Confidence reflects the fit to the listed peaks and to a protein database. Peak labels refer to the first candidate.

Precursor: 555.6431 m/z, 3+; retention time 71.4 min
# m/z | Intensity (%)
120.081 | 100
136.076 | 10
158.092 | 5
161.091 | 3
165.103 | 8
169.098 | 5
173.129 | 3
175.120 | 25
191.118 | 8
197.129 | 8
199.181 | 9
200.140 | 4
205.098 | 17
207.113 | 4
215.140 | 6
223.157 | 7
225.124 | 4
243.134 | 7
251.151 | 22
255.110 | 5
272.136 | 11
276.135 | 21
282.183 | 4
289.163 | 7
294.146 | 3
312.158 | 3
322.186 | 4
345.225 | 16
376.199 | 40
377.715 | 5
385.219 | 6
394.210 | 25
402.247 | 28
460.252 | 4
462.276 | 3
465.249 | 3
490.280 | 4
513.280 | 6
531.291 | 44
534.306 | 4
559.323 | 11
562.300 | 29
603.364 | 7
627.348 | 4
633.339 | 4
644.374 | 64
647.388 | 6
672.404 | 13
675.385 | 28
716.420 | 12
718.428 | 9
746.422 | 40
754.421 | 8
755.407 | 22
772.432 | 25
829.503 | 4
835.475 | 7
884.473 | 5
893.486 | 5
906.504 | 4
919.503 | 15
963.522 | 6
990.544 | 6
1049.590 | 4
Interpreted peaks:
- 175.120: y1
- 289.163: y2
- 402.247: y3
- 531.291: y4
- 644.374: y5
- 772.432: y6
- 919.503: y7
- 460.252: y7++
- 990.544: y8
- 251.151: b2
- 394.210: b3
- 562.300: b5
- 675.385: b6
- 746.422: b7
- 893.486: b8
- 158.092: y1-NH3
- 272.136: y2-NH3
- 385.219: y3-NH3
- 513.280: y4-H2O
- 627.348: y5-NH3
- 754.421: y6-H2O
- 755.407: y6-NH3
- 377.715: y6-H2O++
- 376.199: b3-H2O
- 223.157: a2
- 534.306: a5
- 647.388: a6
- 718.428: a7
- 169.098: int PA
- 215.140: int LE-CO
- 225.124: int LE-H2O
- 243.134: int LE
- 276.135: int FQ
- 282.183: int PAL
- 294.146: int E(me)PA-H2O
- 312.158: int E(me)PA
- 120.081: imm F
Candidate: HLE(me)PALAFQLELNR 0.90
Mods: methylation on E3; Elemental formula: C76H121N21O21; Precursor error: +1.7 ppm; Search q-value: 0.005; Neutral mass: 1663.907 Da; Residues whose order the peaks leave open: H1-L2, P4-A5

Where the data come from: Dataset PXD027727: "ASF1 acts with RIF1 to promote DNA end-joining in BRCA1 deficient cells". The sample analysed here came from Homo sapiens. Conditions of this sample: strain: HEK293T; material: cells; genotype: SFB tag knock-in at endogenous RIF1 N-terminus; treatment: bait: SFB-RIF1; extract: soluble fraction, tandem affinity purification. Digest: trypsin. MS/MS on Q Exactive HF, fragmentation by HCD.